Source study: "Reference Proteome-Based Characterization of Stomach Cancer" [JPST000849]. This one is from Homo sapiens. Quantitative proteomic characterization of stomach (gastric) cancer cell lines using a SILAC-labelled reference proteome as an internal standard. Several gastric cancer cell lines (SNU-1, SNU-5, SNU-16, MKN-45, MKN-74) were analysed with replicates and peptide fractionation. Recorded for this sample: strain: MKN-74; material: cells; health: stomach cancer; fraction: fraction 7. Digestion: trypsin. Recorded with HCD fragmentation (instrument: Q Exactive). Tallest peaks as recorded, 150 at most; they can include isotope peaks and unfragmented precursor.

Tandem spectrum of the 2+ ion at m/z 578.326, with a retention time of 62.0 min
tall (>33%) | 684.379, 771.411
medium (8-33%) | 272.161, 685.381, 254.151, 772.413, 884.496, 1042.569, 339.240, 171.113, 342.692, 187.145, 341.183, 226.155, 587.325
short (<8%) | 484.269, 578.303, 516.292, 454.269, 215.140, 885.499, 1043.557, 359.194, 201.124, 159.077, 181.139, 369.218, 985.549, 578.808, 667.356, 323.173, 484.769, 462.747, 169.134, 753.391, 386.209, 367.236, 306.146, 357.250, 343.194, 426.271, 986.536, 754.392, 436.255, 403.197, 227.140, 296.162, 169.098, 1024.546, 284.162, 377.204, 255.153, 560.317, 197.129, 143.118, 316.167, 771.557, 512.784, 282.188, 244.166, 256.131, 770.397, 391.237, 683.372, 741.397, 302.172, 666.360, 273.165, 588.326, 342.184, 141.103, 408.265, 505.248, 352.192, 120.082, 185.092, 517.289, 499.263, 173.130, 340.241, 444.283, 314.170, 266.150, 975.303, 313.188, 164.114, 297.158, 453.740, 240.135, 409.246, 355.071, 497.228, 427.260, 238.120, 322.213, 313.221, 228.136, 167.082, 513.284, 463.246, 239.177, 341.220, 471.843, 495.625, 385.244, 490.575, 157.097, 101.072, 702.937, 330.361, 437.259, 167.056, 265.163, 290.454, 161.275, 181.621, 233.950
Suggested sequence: LGTLSPAFSTR[+6.0201]
How sure: 99%
Competing matches: none
Mods: a heavy SILAC label on R11
Theoretical neutral mass: 1154.6391 Da
Intensity explained: 79%
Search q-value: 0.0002
Stretches of unproven order: none
Peaks accounted for: 181.139 -> y1 +R[+6.0201], 282.188 -> y2 +T, 369.218 -> y3 +S, 516.292 -> y4 +F, 587.325 -> y5 +A, 684.379 -> y6 +P, 342.692 -> y6++, 771.411 -> y7 +S, 386.209 -> y7++, 884.496 -> y8 +L, 985.549 -> y9 +T, 1042.569 -> y10 +G, 171.113 -> b2 +LG, 272.161 -> b3 +T, 385.244 -> b4 +L, 164.114 -> y1-NH3, 265.163 -> y2-NH3, 352.192 -> y3-NH3, 499.263 -> y4-NH3, 666.360 -> y6-H2O, 667.356 -> y6-NH3, 753.391 -> y7-H2O, 377.204 -> y7-H2O++, 484.269 -> y9-H2O++, 1024.546 -> y10-H2O, 512.784 -> y10-H2O++, 254.151 -> b3-H2O, 367.236 -> b4-H2O, 454.269 -> b5-H2O, 143.118 -> a2, 244.166 -> a3, 357.250 -> a4, 141.103 -> internal PA-CO, 157.097 -> internal SP-CO, 159.077 -> internal GT, 167.082 -> internal SP-H2O, 169.098 -> internal PA, 173.130 -> internal LS-CO, 185.092 -> internal SP, 187.145 -> internal TL-CO, 197.129 -> internal TL-H2O, 201.124 -> internal LS, 215.140 -> internal TL, 238.120 -> internal SPA-H2O, 256.131 -> internal SPA, 284.162 -> internal TLS-H2O, 302.172 -> internal TLS, 306.146 -> internal AFS, 316.167 -> internal PAF, 359.194 -> internal GTLS, 403.197 -> internal SPAF, 120.082 -> Imm-F, 255.153 -> b3-H2O isotope, 273.165 -> b3 isotope, 343.194 -> y6++ isotope, 484.769 -> y9-H2O++ isotope, 513.284 -> y10-H2O++ isotope, 588.326 -> y5 isotope, 685.381 -> y6 isotope, 754.392 -> y7-H2O isotope, 772.413 -> y7 isotope, 885.499 -> y8 isotope